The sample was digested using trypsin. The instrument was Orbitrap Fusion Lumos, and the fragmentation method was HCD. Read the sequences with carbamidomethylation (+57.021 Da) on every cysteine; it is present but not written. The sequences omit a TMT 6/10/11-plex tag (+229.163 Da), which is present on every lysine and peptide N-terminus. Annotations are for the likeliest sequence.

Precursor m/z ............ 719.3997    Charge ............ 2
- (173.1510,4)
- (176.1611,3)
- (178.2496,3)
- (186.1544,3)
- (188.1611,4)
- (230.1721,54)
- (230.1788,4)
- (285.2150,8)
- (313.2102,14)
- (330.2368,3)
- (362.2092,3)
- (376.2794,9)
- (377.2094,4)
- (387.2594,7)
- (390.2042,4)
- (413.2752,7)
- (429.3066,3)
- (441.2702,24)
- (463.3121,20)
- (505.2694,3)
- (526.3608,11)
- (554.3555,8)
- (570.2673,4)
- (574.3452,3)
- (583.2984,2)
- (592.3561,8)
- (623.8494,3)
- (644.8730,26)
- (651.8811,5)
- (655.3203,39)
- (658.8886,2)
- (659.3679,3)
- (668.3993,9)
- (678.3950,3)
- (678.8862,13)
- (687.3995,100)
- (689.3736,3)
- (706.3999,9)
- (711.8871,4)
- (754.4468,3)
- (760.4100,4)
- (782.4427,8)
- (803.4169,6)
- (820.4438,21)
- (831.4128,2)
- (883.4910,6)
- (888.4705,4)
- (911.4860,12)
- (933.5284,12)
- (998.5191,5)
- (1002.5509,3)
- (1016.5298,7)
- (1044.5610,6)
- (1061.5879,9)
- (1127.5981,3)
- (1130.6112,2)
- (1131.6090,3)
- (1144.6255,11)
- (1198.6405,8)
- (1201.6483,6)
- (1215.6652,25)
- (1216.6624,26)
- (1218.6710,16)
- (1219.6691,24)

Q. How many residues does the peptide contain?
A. 8 residues long.

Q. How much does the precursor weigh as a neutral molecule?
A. (m/z − 1.00728) × 2 = 1436.785 Da.

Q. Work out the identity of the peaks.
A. 376.2794: y1 +K; 463.3121: y2 +S; 592.3561: y3 +E; 706.3999: y4 +N; 820.4438: y5 +N; 933.5284: y6 +I; 1061.5879: y7 +Q; 377.2094: b1 +M[Oxidation]; 505.2694: b2 +Q; 574.3452: y3-H2O; 689.3736: y4-NH3; 803.4169: y5-NH3; 1044.5610: y7-NH3; 441.2702: b2-CH4SO; 554.3555: b3-CH4SO; 668.3993: b4-CH4SO; 782.4427: b5-CH4SO; 911.4860: b6-CH4SO; 998.5191: b7-CH4SO; 687.3995: prec-CH4SO^2; 230.1721: whole tag

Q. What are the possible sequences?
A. M[Oxidation]QINNESK
P(correct): 0.99
Competing matches: none in contention

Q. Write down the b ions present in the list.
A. b1 and b2.

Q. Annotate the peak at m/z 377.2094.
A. The peak at m/z 377.2094 belongs to b1, i.e. the first residue (M), charge 1+.